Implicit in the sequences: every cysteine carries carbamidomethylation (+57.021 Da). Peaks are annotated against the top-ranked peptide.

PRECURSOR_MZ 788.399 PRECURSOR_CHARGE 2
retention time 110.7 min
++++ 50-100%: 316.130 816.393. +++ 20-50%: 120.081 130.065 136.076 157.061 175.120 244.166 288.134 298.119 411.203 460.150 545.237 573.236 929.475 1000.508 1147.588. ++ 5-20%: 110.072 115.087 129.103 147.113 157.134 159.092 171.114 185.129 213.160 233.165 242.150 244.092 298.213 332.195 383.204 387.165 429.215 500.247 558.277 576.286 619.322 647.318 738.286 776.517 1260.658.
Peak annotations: 147.113 [y1 +K] | 244.166 [y2 +P] | 816.393 [y7] | 929.475 [y8 +I] | 1000.508 [y9 +A] | 1147.588 [y10 +F] | 1260.658 [y11 +L] | 316.130 [b2 +EW] | 429.215 [b3 +L] | 576.286 [b4 +F] | 647.318 [b5 +A] | 129.103 [y1-H2O] | 298.119 [b2-H2O] | 411.203 [b3-H2O] | 558.277 [b4-H2O] | 288.134 [a2] | 619.322 [a5] | 157.134 [AI-CO internal] | 185.129 [AI internal] | 332.195 [LFA internal] | 460.150 [PSCD internal] | 573.236 [PSCDI internal] | 120.081 [immonium F] | 159.092 [immonium W]
Call: EWLFAIPSCDIPK
Est. probability: 0.99
Cleavages seen: 7 of 12
Organism: Paracoccus denitrificans
Neutral mass: 1574.783 Da
Residues the ladder does not order: E1-W2, P7-I11

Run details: Material from Paracoccus denitrificans PD1222 was analysed. Conditions of this sample: strain: PD1222; material: cells; time: mid-exponential phase; extract: SDS lysate, tryptic peptides (SP3). Proteolysis: trypsin. Spectrometer: Q Exactive.